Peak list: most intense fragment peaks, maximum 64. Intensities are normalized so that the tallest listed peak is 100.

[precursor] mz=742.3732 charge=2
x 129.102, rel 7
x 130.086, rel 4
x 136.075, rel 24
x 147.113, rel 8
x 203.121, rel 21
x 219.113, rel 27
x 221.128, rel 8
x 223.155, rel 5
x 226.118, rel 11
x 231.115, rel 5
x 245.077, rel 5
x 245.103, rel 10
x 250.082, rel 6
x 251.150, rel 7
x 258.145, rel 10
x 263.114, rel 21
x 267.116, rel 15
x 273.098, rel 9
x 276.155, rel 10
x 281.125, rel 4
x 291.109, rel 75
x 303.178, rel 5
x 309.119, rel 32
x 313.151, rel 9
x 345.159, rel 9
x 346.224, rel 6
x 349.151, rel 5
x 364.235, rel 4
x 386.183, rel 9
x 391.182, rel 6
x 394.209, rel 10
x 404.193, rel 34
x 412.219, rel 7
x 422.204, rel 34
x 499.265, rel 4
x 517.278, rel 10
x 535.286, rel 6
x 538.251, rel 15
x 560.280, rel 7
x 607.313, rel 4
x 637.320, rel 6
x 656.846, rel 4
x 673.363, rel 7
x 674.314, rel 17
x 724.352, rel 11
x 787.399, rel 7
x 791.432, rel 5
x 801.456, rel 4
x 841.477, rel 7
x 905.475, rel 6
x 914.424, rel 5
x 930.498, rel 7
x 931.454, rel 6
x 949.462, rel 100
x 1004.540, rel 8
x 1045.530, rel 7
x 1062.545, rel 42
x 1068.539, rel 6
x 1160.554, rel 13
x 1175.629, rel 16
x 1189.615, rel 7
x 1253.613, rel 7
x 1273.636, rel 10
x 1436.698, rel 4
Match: [+42.0106]-EHIIPQSVFDEK
Probability: 85%
Could also be: nothing close
Modifications: acetylation on the N-terminus; Elemental formula: C67H102N16O22; Mass error: -2.4 ppm; Explained intensity: 64%; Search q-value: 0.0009; Source protein: Endonuclease I (Fjoh_4721, A5FAP8); Residues the ladder does not order: P5-Q6
Peaks accounted for: 129.10 is y1-H2O; 130.09 is y1-NH3; 147.11 is y1; 223.16 is HI-CO internal; 226.12 is PQ internal; 245.08 is DE internal; 251.15 is HI internal; 258.15 is y2-H2O; 276.16 is y2; 281.13 is a2; 291.11 is b2-H2O; 309.12 is b2; 313.15 is PQS internal; 364.24 is HII internal; 391.18 is y3; 394.21 is a3; 404.19 is b3-H2O; 412.22 is PQSV internal; 422.20 is b3; 517.28 is b4-H2O; 535.29 is b4; 538.25 is y4; 637.32 is y5; 656.85 is y11^2; 674.31 is PQSVFD internal; 724.35 is y6; 931.45 is y8-H2O; 949.46 is y8; 1045.53 is y9-NH3; 1062.55 is y9; 1175.63 is y10

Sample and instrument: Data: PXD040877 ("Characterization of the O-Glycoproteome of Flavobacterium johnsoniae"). The sample comes from Flavobacterium johnsoniae UW101. Recorded for this sample: strain: UW101; extract: SDS-PAGE gel bands, trypsin digest. Proteins were subjected to digestion with trypsin. The data come from Orbitrap Fusion Lumos.